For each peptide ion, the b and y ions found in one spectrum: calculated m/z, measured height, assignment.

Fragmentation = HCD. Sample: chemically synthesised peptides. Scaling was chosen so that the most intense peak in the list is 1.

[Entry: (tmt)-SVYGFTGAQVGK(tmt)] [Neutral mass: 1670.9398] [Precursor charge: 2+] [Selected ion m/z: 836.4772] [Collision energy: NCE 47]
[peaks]
(317.2022,1.00) = b1
(376.2757,0.12) = y1
(416.2707,0.41) = b2
(433.2972,0.24) = y2
(532.3656,0.09) = y3
(579.3340,0.19) = b3
(636.3555,0.23) = b4
(660.4242,0.02) = y4
(731.4613,0.01) = y5
(783.4238,0.07) = b5
(788.4828,0.03) = y6
(884.4716,0.03) = b6
(889.5305,0.01) = y7
(941.4930,0.05) = b7
(1012.5301,0.03) = b8
(1140.5887,0.01) = b9
$$$$

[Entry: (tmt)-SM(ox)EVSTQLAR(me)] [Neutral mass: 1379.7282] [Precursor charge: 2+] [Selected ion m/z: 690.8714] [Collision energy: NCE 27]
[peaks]
(189.1346,1.00) = y1
(260.1717,0.04) = y2
(317.2022,0.29) = b1
(373.2558,0.03) = y3
(464.2376,0.07) = b2
(501.3144,0.07) = y4
(593.2802,0.20) = b3
(602.3621,0.06) = y5
(689.3940,0.15) = y6
(779.3807,0.08) = b5
(788.4625,0.18) = y7
(880.4283,0.05) = b6
(917.5051,0.07) = y8
(1008.4869,0.10) = b7
(1121.5710,0.09) = b8
(1192.6082,0.21) = b9
$$$$

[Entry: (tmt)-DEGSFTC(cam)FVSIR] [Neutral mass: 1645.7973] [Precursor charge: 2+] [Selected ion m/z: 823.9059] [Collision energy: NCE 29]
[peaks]
(175.1190,1.00) = y1
(288.2030,0.10) = y2
(345.1971,0.71) = b1
(375.2350,0.20) = y3
(474.2397,0.60) = b2
(474.3035,0.05) = y4
(531.2612,0.15) = b3
(618.2932,0.21) = b4
(621.3719,0.11) = y5
(765.3616,0.24) = b5
(781.4025,0.13) = y6
(866.4093,0.22) = b6
(882.4502,0.19) = y7
(1026.4399,0.40) = b7
(1029.5186,0.16) = y8
(1116.5507,0.12) = y9
(1272.5768,0.30) = b9
(1302.6147,0.54) = y11
(1359.6089,0.18) = b10
(1472.6929,0.13) = b11
$$$$

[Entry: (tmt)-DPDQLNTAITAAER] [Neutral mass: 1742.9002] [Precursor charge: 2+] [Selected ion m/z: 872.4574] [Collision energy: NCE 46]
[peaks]
(175.1190,0.46) = y1
(304.1616,0.05) = y2
(345.1971,1.00) = b1
(375.1987,0.05) = y3
(442.2499,0.04) = b2
(446.2358,0.08) = y4
(547.2834,0.06) = y5
(557.2769,0.43) = b3
(660.3675,0.03) = y6
(685.3354,0.27) = b4
(731.4046,0.05) = y7
(798.4195,0.10) = b5
(832.4523,0.03) = y8
(912.4624,0.06) = b6
(946.4952,0.03) = y9
(1013.5101,0.02) = b7
(1059.5793,0.02) = y10
(1084.5472,0.02) = b8
(1187.6378,0.05) = y11
(1399.7175,0.04) = y13
$$$$

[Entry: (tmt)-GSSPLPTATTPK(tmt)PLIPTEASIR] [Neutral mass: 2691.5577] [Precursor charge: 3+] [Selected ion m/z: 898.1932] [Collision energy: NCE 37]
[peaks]
(175.1190,0.27) = y1
(287.1917,0.10) = b1
(288.2030,0.03) = y2
(374.2237,0.16) = b2
(375.2350,0.03) = y3
(446.2722,0.27) = y4
(461.2557,0.44) = b3
(558.3085,0.03) = b4
(575.3148,0.03) = y5
(671.3926,1.00) = b5
(676.3624,0.03) = y6
(727.4506,0.05) = y11 2+
(768.4453,0.02) = b6
(773.4152,0.56) = y7
(775.9770,0.68) = y12 2+
(798.9717,0.44) = b12 2+
(826.5009,0.18) = y13 2+
(847.4981,0.03) = b13 2+
(869.4930,0.16) = b7
(877.0247,0.08) = y14 2+
(886.4993,0.15) = y8
(904.0401,0.19) = b14 2+
(912.5433,0.10) = y15 2+
(940.5301,0.15) = b8
(960.5822,0.19) = b15 2+
(963.0671,0.02) = y16 2+
(999.5833,0.05) = y9
(1011.5934,0.24) = y17 2+
(1041.5778,0.13) = b9
(1096.6361,0.77) = y10
(1116.6619,0.06) = y19 2+
(1124.1537,0.02) = b18 2+
(1142.6255,0.13) = b10
(1160.1779,0.03) = y20 2+
(1203.6940,0.03) = y21 2+
(1259.7302,0.05) = b21 2+
(1453.8939,0.03) = y11
(1550.9468,0.27) = y12
(1651.9944,0.05) = y13
(1753.0421,0.03) = y14
$$$$

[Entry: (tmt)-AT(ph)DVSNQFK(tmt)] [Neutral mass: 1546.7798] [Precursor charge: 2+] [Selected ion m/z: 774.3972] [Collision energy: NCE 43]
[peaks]
(301.2073,0.77) = b1
(376.2757,1.00) = y1
(482.2213,0.03) = b2
(523.3442,0.64) = y2
(597.2483,0.18) = b3
(651.4027,0.20) = y3
(765.4457,0.17) = y4
(852.4777,0.21) = y5
(951.5461,0.21) = y6
(1066.5730,0.08) = y7
$$$$

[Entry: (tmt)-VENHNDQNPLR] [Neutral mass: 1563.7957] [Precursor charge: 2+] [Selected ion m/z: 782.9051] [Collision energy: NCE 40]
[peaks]
(175.1190,0.43) = y1
(329.2386,0.31) = b1
(385.2558,0.29) = y3
(412.2166,0.09) = b5 2+
(458.2812,0.34) = b2
(469.7301,0.27) = b6 2+
(499.2987,0.09) = y4
(533.7594,0.11) = b7 2+
(572.3242,0.26) = b3
(590.7809,0.23) = b8 2+
(627.3573,1.00) = y5
(639.3073,0.03) = b9 2+
(709.3831,0.14) = b4
(742.3842,0.09) = y6
(823.4260,0.07) = b5
(856.4272,0.18) = y7
(938.4529,0.41) = b6
(993.4861,0.14) = y8
(1066.5115,0.05) = b7
(1107.5291,0.20) = y9
(1180.5544,0.14) = b8
(1236.5715,0.23) = y10
(1390.6913,0.13) = b10
$$$$

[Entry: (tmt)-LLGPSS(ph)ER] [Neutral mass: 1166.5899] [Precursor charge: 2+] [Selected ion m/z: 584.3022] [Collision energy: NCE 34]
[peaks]
(175.1190,1.00) = y1
(304.1616,0.39) = y2
(343.2543,0.75) = b1
(456.3383,0.54) = b2
(513.3598,0.71) = b3
$$$$

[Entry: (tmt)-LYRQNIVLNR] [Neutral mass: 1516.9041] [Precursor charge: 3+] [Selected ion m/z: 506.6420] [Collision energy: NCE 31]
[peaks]
(175.1190,0.18) = y1
(289.1619,0.02) = y2
(331.7130,0.12) = b3 2+
(343.2543,0.05) = b1
(395.7423,0.02) = b4 2+
(402.2459,0.16) = y3
(452.7637,0.10) = b5 2+
(501.3144,0.47) = y4
(506.3176,1.00) = b2
(509.3058,0.12) = b6 2+
(558.8400,0.22) = b7 2+
(588.3358,0.06) = y9 2+
(614.3984,0.07) = y5
(615.3820,0.19) = b8 2+
(662.4187,0.02) = b3
(672.4035,0.26) = b9 2+
(728.4413,0.06) = y6
(856.4999,0.07) = y7
(1116.6727,0.02) = b7
$$$$

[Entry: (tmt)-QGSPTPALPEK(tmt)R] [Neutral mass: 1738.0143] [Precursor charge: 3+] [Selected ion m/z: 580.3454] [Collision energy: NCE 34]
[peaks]
(175.1190,0.38) = y1
(266.6920,1.00) = y2 2+
(358.2288,0.46) = b1
(379.7397,0.47) = y4 2+
(415.2502,0.13) = b2
(436.2818,0.13) = y5 2+
(471.8003,0.03) = y6 2+
(502.2823,0.63) = b3
(520.3267,0.60) = y7 2+
(532.3768,0.15) = y2
(570.8505,0.04) = y8 2+
(599.3350,0.01) = b4
(619.3770,0.41) = y9 2+
(661.4194,0.02) = y3
(662.8929,0.12) = y10 2+
(691.4037,0.62) = y11 2+
(700.3827,0.62) = b5
(758.4722,0.46) = y4
(782.9586,0.27) = b11 2+
(797.4355,0.02) = b6
(868.4726,0.35) = b7
(871.5563,0.07) = y5
(942.5934,0.04) = y6
(981.5566,0.16) = b8
(1039.6461,0.21) = y7
(1140.6938,0.02) = y8
(1207.6520,0.07) = b10
(1237.7466,0.05) = y9
(1381.8000,0.03) = y11
$$$$